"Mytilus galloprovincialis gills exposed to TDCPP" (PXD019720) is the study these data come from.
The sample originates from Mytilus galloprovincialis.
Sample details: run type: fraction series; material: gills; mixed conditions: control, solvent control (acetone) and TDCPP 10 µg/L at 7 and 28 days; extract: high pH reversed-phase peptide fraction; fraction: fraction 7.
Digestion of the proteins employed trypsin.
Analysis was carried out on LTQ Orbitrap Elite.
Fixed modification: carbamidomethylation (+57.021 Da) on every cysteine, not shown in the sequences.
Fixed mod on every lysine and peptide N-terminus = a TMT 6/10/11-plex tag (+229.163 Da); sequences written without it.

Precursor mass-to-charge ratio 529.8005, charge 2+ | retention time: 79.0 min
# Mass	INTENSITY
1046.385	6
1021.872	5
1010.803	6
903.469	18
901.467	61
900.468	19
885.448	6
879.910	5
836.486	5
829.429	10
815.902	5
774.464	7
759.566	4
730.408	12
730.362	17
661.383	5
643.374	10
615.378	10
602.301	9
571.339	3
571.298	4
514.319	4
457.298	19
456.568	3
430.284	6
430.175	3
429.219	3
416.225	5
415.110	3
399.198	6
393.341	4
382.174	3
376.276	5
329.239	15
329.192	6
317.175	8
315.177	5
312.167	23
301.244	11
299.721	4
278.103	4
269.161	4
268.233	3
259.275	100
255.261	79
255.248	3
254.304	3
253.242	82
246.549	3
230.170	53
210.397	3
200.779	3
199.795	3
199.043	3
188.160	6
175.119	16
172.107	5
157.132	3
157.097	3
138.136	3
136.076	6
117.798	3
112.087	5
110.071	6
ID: VQWSPGR
How sure: 98%
Mods: only the fixed ones; Formula: C45[13C]4H76N13[15N]O12; Calculated monoisotopic mass: 1057.5872 Da; Explained intensity: 28%; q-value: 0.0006; Source protein: Cilia- and flagella-associated protein 44 (MGAL_10B009366, A0A8B6HGZ8); Residues: 541-547; Organism: Mytilus galloprovincialis; Observed mass: 1057.586 Da
Peak assignments: 230.170 -> whole tag | 312.167 -> y(3)-NH3 | 457.298 -> b(2) | 730.362 -> y(6) | 175.119 -> y(1) | 329.239 -> b(1) | 730.408 -> b(4) | 301.244 -> a(1) | 643.374 -> b(3) | 615.378 -> a(3) | 602.301 -> y(5) | 399.198 -> y(4)-NH3 | 329.192 -> y(3) | 416.225 -> y(4) | 112.087 -> immonium R-NH3